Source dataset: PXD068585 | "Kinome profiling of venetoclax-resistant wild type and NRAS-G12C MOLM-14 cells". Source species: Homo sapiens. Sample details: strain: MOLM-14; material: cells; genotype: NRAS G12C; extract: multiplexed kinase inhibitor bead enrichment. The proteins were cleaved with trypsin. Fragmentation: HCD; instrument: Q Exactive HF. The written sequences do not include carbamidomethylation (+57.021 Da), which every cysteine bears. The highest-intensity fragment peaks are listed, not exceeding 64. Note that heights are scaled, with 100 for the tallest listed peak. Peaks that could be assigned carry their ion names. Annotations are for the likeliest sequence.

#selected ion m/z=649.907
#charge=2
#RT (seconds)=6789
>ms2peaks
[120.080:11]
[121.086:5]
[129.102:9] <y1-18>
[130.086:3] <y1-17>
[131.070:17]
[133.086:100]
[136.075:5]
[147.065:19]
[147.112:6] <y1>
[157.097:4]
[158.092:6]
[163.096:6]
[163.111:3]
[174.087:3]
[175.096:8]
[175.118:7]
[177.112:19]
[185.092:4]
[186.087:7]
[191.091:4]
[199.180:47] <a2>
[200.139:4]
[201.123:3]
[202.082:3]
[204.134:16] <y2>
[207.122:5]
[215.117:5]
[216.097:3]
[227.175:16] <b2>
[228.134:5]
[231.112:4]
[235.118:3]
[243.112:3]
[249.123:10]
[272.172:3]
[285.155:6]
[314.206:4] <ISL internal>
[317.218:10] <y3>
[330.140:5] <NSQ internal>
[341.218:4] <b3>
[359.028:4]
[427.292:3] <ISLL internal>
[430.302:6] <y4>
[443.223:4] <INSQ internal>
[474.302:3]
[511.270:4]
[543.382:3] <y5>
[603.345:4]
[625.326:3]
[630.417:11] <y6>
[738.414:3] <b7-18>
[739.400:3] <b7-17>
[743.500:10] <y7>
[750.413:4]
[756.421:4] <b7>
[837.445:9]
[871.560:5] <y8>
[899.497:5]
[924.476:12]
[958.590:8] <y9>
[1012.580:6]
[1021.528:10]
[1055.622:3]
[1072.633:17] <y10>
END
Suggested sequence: LINSQISLLIGK
Assignment confidence: almost certain
Modified residues: none
Calculated monoisotopic mass: 1297.7969 Da
Bond coverage: 10 of 11
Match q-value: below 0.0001
Organism: Homo sapiens
Neutral mass: 1297.799 Da
Order not shown by the fragments: none
Apparently also in the isolation window: EFPSSFESLVR (2+), giving y1 175.12, y4 474.30, y5 603.35, y6 750.41, y7 837.45, y8 924.48, y9 1021.53